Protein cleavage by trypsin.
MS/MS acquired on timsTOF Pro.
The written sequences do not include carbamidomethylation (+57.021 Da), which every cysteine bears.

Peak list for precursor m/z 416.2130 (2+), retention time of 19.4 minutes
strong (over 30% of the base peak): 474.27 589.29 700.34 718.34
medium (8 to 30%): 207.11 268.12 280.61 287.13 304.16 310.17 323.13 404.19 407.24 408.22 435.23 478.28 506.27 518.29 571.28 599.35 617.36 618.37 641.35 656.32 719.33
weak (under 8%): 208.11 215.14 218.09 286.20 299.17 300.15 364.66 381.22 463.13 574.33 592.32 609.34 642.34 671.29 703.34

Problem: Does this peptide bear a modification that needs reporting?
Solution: No.

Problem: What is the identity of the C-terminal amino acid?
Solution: R (arginine).

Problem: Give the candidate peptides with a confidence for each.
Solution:
  LEDGLER: 95%

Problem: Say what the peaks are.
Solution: 215.14 a2, 287.13 y2-NH3, 304.16 y2, 474.27 y4, 571.28 y5-H2O, 589.29 y5, 700.34 y6-H2O, 718.34 y6

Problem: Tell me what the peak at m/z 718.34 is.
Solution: Peak at m/z 718.34, assigned y6: the last 6 residues (EDGLER), charge 1+.

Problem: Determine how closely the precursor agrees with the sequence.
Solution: A theoretical m/z of 416.2140 puts the error at -2.3 ppm.

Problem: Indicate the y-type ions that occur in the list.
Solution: y2, y4, y5 and y6.

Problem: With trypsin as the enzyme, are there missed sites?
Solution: No missed cleavages.